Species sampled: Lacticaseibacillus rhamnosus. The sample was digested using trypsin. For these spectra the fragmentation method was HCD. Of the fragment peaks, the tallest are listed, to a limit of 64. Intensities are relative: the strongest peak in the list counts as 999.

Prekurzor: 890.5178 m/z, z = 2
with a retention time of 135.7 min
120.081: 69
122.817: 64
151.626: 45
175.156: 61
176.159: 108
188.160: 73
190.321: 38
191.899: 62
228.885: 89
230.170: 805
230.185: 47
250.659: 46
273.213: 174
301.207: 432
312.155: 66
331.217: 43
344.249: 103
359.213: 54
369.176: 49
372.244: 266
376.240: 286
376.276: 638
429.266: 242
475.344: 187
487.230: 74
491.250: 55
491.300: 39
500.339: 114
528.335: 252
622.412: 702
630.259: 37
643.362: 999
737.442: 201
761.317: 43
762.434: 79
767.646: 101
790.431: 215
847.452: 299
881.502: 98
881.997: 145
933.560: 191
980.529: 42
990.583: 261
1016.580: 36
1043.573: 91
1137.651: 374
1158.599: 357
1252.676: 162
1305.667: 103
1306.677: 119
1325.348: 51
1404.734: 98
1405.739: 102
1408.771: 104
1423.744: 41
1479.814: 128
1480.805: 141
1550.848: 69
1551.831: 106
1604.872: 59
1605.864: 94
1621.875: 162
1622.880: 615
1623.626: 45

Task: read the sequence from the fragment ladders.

Precursor: m/z 890.5178; charge: 2+; neutral mass: 1779.021 Da.

y fragments, read from the C-terminus, starting with one water and one proton (19.018):
y1 376.276: +357.258 = K(+229.16)
y2 475.344: +99.068 = V
y3 622.412: +147.068 = F
y4 737.442: +115.030 = D
y6 933.560: +196.118 = a gap that fits P + V (order open)
y7 990.583: +57.023 = G
y8 1137.651: +147.068 = F
y9 1252.676: +115.025 = D
y? 1408.771: +156.095 = a gap that fits R, or G + V (order open)
y? 1479.814: +71.043 = A
The gap from the last y ion to the whole peptide (MH+) is 300.21, which corresponds to A with the terminal +229.16

b series, read from the N-terminus, beginning at a proton (1.007):
b1 301.207: +300.200 = A with the terminal +229.16
b2 372.244: +71.037 = A
b3 429.266: +57.022 = G
b4 528.335: +99.069 = V
b5 643.362: +115.027 = D
b6 790.431: +147.069 = F
b7 847.452: +57.021 = G
b9 1043.573: +196.121 = a gap that fits P + V (order open)
b10 1158.599: +115.026 = D
b11 1305.667: +147.068 = F
b12 1404.734: +99.067 = V
Subtracting water and the last b ion from MH+: 357.28 = K(+229.16)

That gives [+229.1629]-AAGVDFG[196.121]DFVK[+229.1629]; these steps do not settle the rest.

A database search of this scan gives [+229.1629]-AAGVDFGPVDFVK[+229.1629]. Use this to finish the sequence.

196.121: PV, 196.121 by calculation
Its calculated mass is 1778.997 Da, and the precursor gives 1779.021.

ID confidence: 90%
Peak identities:
376.276 y1
475.344 y2
622.412 y3
737.442 y4
933.560 y6
990.583 y7
1137.651 y8
1252.676 y9
1408.771 y11
1479.814 y12
301.207 b1
372.244 b2
429.266 b3
528.335 b4
643.362 b5
790.431 b6
847.452 b7
1043.573 b9
1158.599 b10
1305.667 b11
1404.734 b12
273.213 a1
344.249 a2
500.339 a4
762.434 a6
881.502 p-H2O 2+
881.997 p-NH3 2+
312.155 internal PVD
369.176 internal GPVD
120.081 immonium F
230.170 whole tag
1306.677 b11 isotope
1405.739 b12 isotope
1480.805 y12 isotope